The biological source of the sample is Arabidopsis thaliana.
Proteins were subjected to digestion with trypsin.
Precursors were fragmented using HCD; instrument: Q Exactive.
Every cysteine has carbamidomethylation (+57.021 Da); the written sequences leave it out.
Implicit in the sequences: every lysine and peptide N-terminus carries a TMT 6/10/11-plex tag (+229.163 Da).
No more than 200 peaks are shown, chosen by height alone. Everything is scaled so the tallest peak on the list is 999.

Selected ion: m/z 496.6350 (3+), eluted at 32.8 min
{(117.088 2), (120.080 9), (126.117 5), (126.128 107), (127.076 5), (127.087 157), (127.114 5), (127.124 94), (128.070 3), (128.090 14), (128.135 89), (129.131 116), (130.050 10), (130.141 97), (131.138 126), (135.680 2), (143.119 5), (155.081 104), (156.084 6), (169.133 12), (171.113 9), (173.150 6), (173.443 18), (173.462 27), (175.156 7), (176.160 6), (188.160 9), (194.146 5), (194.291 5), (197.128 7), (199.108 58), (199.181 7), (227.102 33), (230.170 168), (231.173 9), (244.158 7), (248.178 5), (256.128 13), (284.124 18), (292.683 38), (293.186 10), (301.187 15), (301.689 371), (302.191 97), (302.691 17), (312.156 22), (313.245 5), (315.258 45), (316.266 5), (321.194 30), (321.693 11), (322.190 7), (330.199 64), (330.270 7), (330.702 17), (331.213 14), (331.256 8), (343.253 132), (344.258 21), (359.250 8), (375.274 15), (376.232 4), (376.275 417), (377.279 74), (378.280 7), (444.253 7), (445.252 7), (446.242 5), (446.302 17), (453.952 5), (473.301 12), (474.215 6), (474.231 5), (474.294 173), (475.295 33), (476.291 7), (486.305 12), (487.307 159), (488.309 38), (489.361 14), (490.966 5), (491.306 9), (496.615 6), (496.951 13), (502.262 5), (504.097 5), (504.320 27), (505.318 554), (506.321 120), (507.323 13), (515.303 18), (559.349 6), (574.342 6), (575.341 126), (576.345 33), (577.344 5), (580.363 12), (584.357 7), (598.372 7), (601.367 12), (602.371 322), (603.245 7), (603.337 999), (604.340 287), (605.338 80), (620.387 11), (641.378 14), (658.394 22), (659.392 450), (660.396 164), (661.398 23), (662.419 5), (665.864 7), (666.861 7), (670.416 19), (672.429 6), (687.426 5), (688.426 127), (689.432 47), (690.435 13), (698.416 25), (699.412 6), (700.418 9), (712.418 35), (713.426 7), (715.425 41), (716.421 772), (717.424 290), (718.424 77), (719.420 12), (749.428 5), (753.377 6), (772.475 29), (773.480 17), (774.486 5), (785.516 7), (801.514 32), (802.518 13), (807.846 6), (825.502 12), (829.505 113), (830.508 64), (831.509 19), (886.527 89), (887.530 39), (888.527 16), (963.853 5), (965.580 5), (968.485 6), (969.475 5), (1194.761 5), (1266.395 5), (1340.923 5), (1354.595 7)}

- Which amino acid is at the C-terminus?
  The residue is lysine (K).

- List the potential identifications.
  LMELLGPEK - confident, 99%

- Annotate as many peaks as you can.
  603.337 = b3 | 716.421 = b4 | 505.318 = y2 | 659.392 = y4 | 376.275 = y1 | 301.689 = y3²⁺ | 602.371 = y3 | 717.424 = b4 iso1 | 604.340 = b3 iso1 | 474.294 = b2 | 230.170 = tag ion | 660.396 = y4 iso1 | 487.307 = y2-H2O | 127.087 = internal GP-CO | 343.253 = b1 | 688.426 = a4 | 575.341 = a3 | 131.138 = tag reporter | 506.321 = y2 iso1 | 129.131 = tag reporter | 829.505 = b5 | 126.128 = tag reporter | 155.081 = internal GP | 130.141 = tag reporter | 302.191 = y3²⁺ iso1 | 127.124 = tag reporter | 886.527 = b6 | 128.135 = tag reporter | 605.338 = b3 iso2 | 718.424 = b4 iso2 | 377.279 = y1 iso1 | 830.508 = b5 iso1 | 330.199 = y4²⁺ | 199.108 = internal PE-CO | 689.432 = a4 iso1 | 315.258 = a1 | 887.530 = b6 iso1 | 292.683 = y3-H2O²⁺ | 488.309 = y2-H2O iso1 | 576.345 = a3 iso1 | 475.295 = b2 iso1 | 227.102 = internal PE | 801.514 = a5 | 321.194 = y4-H2O²⁺ | 772.475 = y5 | 698.416 = b4-H2O | 661.398 = y4 iso2 | 344.258 = b1 iso1 | 831.509 = b5 iso2 | 284.124 = internal GPE | 302.691 = y3²⁺ iso2 | 446.302 = a2 | 773.480 = y5 iso1 | 330.702 = y4²⁺ iso1 | 888.527 = b6 iso2 | 641.378 = y4-H2O | 690.435 = a4 iso2 | 802.518 = a5 iso1 | 507.323 = y2 iso2 | 321.693 = y4-H2O²⁺ iso1 | 293.186 = y3-H2O²⁺ iso1 | 171.113 = internal LG | 231.173 = tag ion iso1 | 359.250 = y1-NH3 | 378.280 = y1 iso2 | 584.357 = y3-H2O | 244.158 = y2-H2O²⁺ | 156.084 = internal GP iso1 | 774.486 = y5 iso2 | 126.117 = tag reporter | 577.344 = a3 iso2 | 143.119 = internal LG-CO

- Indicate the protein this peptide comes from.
  Probable zinc metalloprotease EGY1, chloroplastic (EGY1, Q949Y5), residues 130 to 138 (shared; other genes: 2).

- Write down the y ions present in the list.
  y1, y2, y3, y4 and y5.